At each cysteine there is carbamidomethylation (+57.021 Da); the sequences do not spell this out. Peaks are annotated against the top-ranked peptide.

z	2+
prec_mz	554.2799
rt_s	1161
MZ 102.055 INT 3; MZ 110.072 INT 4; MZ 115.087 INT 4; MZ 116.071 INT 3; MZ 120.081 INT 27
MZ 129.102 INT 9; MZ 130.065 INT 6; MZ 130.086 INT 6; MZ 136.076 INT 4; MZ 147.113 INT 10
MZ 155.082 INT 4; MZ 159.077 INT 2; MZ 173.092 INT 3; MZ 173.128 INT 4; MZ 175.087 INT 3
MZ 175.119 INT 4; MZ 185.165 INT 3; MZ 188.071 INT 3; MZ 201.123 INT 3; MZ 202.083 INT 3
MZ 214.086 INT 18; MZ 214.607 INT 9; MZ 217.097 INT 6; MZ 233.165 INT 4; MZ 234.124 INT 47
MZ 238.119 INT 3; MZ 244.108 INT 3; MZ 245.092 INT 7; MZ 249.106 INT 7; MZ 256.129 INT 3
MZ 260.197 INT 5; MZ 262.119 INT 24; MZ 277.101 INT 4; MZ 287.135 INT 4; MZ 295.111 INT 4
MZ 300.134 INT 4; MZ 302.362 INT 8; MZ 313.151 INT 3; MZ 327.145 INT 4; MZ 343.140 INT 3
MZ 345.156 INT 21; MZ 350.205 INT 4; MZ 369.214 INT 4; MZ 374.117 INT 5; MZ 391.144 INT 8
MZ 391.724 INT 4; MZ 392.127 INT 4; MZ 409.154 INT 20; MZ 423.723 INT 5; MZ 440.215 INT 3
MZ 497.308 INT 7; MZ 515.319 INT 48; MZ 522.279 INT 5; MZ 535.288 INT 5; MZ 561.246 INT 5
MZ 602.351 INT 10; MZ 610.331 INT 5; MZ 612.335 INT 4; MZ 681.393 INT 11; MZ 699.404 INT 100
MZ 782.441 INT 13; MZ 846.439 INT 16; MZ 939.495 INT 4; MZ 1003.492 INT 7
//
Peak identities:
| m/z | ion |
|---|---|
| 120.08 | imm(F) |
| 129.10 | y1-H2O |
| 130.09 | y1-NH3 |
| 147.11 | y1 |
| 155.08 | internal-PG |
| 159.08 | internal-GT |
| 234.12 | a2 |
| 238.12 | internal-PGT-H2O |
| 244.11 | b2-H2O |
| 245.09 | b2-NH3 |
| 256.13 | internal-PGT |
| 260.20 | y2 |
| 262.12 | b2 |
| 295.11 | internal-FM(ox) |
| 345.16 | b3-CH4SO |
| 350.21 | y7++ |
| 369.21 | internal-PGTI |
| 391.14 | b3-H2O |
| 391.72 | y8-CH4SO++ |
| 392.13 | b3-NH3 |
| 409.15 | b3 |
| 423.72 | y8++ |
| 440.22 | internal-PSPGT |
| 497.31 | y5-H2O |
| 515.32 | y5 |
| 522.28 | precursor-CH4SO++ |
| 602.35 | y6 |
| 681.39 | y7-H2O |
| 699.40 | y7 |
| 782.44 | y8-CH4SO |
| 846.44 | y8 |
Ranked matches:
* NFM(ox)PSPGTIK 99%
Modifications: oxidation on M3
Precursor mass error: +2.0 ppm
Backbone bonds with an ion: 6 of 9
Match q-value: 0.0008
Protein: Biotin carboxylase (accC, A0A2S6F5U7)
Position in protein: 346-355
Protein's organism: Legionella pneumophila
Neutral mass: 1106.545 Da
Order not shown by the fragments: N1-F2, P6-T8

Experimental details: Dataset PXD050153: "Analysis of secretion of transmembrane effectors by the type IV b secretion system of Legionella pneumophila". Sample species: Legionella pneumophila. Protease used: trypsin. Fragmentation by HCD; spectra measured on Q Exactive.